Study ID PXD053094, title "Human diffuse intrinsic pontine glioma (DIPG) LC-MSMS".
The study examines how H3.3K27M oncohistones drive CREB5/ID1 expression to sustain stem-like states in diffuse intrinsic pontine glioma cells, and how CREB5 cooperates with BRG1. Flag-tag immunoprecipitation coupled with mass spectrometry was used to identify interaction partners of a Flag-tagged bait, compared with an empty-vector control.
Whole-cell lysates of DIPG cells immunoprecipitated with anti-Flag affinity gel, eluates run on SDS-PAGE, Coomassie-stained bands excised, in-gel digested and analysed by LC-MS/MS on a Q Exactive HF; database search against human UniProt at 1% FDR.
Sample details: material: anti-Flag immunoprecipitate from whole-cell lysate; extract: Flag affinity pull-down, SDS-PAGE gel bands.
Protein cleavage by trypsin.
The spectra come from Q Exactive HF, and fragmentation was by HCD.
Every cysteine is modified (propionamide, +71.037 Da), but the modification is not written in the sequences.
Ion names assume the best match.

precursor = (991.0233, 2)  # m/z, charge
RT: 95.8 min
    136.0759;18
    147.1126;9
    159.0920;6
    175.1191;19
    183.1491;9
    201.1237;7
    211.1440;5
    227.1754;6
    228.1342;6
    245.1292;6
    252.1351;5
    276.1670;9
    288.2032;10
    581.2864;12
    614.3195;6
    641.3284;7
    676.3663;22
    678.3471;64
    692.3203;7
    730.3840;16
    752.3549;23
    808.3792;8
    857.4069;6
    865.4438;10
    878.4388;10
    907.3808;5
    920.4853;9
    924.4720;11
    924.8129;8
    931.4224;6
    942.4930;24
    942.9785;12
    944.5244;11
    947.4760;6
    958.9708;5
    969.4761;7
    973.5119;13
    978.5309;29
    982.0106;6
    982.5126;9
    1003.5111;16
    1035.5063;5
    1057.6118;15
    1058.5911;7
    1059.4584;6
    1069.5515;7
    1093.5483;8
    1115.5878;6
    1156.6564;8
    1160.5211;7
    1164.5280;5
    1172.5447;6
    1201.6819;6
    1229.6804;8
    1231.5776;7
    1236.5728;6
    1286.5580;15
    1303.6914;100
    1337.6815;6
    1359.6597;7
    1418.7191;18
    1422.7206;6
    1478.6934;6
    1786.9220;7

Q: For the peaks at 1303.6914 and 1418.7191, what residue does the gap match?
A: The two peaks differ by 115.0277; this matches aspartate (D), residue mass 115.0269.

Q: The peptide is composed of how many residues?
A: Residue count: 18.

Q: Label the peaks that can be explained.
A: {"y(1)": 175.12, "y(2)": 276.17, "y(6)": 752.35, "y(7)": 865.44, "y(8)": 978.53, "y(9)": 1093.55, "y(11)": 1303.69, "y(12)": 1418.72, "y(16)": 1786.92, "y(17) 2+": 942.49, "b(3)": 252.14, "b(7)": 678.35, "b(10)": 1003.51, "b(12)": 1229.68, "a(12)": 1201.68, "p-H2O 2+": 982.01, "p-NH3 2+": 982.51, "internal-PL-CO": 183.15, "internal-PL": 211.14, "internal-LL": 227.18, "imm(Y)": 136.08}

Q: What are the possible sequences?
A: PPGPTLDPLDLLPYSETR - secure

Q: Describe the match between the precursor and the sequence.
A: Theoretical m/z 991.0175; mass error +5.9 ppm.

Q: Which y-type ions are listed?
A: y1, y2, y6, y7, y8, y9, y11, y12, y16 and y17.

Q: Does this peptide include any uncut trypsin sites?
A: No missed cleavages.

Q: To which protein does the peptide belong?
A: Zinc finger CCCH domain-containing protein 7B (ZC3H7B, Q9UGR2), residues 341 to 358.